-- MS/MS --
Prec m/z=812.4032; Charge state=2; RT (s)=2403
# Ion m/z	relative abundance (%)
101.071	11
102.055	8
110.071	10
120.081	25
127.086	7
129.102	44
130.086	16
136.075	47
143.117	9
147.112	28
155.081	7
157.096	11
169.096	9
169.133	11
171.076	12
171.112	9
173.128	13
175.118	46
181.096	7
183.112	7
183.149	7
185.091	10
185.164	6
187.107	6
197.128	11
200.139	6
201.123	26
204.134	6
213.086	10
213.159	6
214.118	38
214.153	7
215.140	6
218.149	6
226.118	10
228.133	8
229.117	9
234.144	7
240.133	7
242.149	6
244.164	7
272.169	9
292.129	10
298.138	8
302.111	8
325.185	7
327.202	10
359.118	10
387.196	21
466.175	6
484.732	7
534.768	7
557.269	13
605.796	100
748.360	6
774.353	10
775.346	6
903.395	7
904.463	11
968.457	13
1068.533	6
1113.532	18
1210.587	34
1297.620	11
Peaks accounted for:
175.118 y1
387.196 y3
774.353 y6
903.395 y7
1113.532 y9
557.269 y9^2+
1210.587 y10
605.796 y10^2+
1297.620 y11
214.118 b2
327.202 b3
101.071 Imm-Q
102.055 Imm-E
Proposed peptide: VNLSPPLEQC[+57.0215]VPDR, probability 90%
Mods: carbamidomethylation on C10 | Chemical formula: C69H114N20O23S | Theoretical neutral mass: 1622.8086 Da | Mass error: -10.3 ppm | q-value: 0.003 | Precursor neutral mass: 1622.792 Da | Termini: one end was not made by the enzyme | Residues whose order the peaks leave open: V1-N2, P6-L7, Q9-V11, P12-D13

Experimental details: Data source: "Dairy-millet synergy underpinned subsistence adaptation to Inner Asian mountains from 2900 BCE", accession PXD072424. The sample was taken from Homo sapiens. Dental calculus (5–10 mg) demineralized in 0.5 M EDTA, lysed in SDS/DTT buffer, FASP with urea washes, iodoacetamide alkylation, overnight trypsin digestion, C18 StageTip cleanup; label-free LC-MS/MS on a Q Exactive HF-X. Protease used: trypsin.